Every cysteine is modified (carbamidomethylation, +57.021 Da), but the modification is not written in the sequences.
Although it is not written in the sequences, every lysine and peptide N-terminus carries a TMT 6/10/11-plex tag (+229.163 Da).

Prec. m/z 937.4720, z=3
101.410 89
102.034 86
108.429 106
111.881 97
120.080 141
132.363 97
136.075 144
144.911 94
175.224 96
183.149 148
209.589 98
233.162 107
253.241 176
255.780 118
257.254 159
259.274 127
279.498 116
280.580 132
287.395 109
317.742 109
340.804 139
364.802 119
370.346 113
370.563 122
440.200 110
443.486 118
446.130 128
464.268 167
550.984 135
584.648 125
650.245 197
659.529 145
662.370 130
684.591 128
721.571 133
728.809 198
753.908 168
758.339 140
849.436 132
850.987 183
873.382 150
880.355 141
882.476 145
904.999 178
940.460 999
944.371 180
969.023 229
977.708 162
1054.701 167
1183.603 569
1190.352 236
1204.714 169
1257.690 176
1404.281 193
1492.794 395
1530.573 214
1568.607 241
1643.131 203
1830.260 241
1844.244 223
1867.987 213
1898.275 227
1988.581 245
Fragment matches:
120.080  imm(F)
136.075  imm(Y)
464.268  b2
662.370  b4
882.476  y8
940.460  b6
1183.603  y11
1492.794  y14
Candidate peptides: {"AYPTYDFACPIVDSVEGVTHALR": 0.90}
Modified residues: only the fixed ones
Calculated monoisotopic mass: 2809.3948 Da
Mass error: -0.2 ppm
Share of listed intensity explained: 24%
Bonds covered: 6 of 22
Order taken from the database: A1-Y2, P3-T4, Y5-D6, F7-C9, P10-V12, D13-V15, E16-R23

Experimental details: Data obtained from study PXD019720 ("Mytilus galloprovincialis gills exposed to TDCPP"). Sample source (organism): Mytilus galloprovincialis. Sample conditions: run type: fraction series; material: gills; mixed conditions: control, solvent control (acetone) and TDCPP 10 µg/L at 7 and 28 days; extract: high pH reversed-phase peptide fraction; fraction: fraction 6. Proteins were proteolysed with trypsin. Instrument for these spectra: LTQ Orbitrap Elite.